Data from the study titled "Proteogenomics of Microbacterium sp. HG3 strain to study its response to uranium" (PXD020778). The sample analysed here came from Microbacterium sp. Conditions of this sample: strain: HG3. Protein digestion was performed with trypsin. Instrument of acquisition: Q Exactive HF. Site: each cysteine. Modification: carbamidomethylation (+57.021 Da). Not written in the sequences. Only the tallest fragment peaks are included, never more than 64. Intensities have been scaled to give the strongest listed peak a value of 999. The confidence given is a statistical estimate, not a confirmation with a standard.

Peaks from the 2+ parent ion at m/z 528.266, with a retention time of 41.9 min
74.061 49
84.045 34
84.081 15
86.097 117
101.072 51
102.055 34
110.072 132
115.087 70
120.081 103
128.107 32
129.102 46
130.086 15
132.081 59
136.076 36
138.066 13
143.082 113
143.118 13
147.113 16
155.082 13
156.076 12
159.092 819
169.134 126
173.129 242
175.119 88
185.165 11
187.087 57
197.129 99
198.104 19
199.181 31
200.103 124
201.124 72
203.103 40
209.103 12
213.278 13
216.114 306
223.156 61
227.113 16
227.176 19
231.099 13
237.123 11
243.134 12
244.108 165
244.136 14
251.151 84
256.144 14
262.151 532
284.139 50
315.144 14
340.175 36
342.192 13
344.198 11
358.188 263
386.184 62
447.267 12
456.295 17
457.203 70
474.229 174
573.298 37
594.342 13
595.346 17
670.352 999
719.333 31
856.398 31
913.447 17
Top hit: AAGWPVPDSR
Confidence: firm
Not ruled out: n/a
Modified residues: none
Intensity explained: 71%
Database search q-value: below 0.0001
Explained peaks: 115.087 = a2, 143.082 = b2, 159.092 = imm(W), 169.134 = internal-PV-CO, 175.119 = y1, 197.129 = internal-PV, 200.103 = b3, 216.114 = internal-GW-CO, 244.108 = internal-GW, 256.144 = internal-WP-CO, 262.151 = y2, 284.139 = internal-WP, 315.144 = internal-AGW, 358.188 = a4, 386.184 = b4, 457.203 = y4-NH3, 474.229 = y4, 573.298 = y5, 670.352 = y6, 913.447 = y8